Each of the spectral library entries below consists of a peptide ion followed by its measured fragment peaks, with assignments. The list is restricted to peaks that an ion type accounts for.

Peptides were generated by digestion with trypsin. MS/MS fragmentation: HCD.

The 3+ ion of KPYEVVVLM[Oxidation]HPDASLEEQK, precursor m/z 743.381
147.113;0.20 (y1)
226.155;0.24 (b2)
233.128;0.25 (int PY-CO)
257.161;0.16 (y2-H2O)
258.109;0.08 (int EQ)
258.144;0.25 (y2-NH3)
261.123;0.19 (int PY)
275.170;0.17 (y2)
293.114;0.09 (int YE)
371.208;0.12 (b3-H2O)
386.201;0.17 (y3-H2O)
390.165;0.34 (int PYE)
392.182;0.11 (int YEV)
404.214;0.10 (y3)
489.234;0.27 (int PYEV)
491.247;0.15 (int YEVV)
508.748;0.17 (y9²⁺)
533.258;0.10 (y4)
577.278;0.13 (y10²⁺)
588.300;0.20 (int PYEVV)
613.282;0.09 (int PDASLE)
617.329;0.08 (b5)
687.372;0.10 (int PYEVVV)
733.373;0.10 (y6)
737.378;0.09 (parent-H2O³⁺)
737.706;0.17 (parent-NH3³⁺)
748.386;0.24 (b13²⁺)
804.412;0.19 (y7)
815.461;0.22 (b7)
912.960;0.10 (b16²⁺)
919.435;0.17 (y8)
920.461;0.13 (y16²⁺)
928.553;0.17 (b8)
969.988;0.09 (y17-CH4SO²⁺)
998.478;0.43 (y9-H2O)
1001.992;0.10 (y17²⁺)
1011.581;0.16 (b9-CH4SO)
1016.489;1.00 (y9)
1050.526;0.09 (y18²⁺)
1075.584;0.17 (b9)
1153.557;0.21 (y10)
1300.581;0.08 (y11)
Match probability: 0.99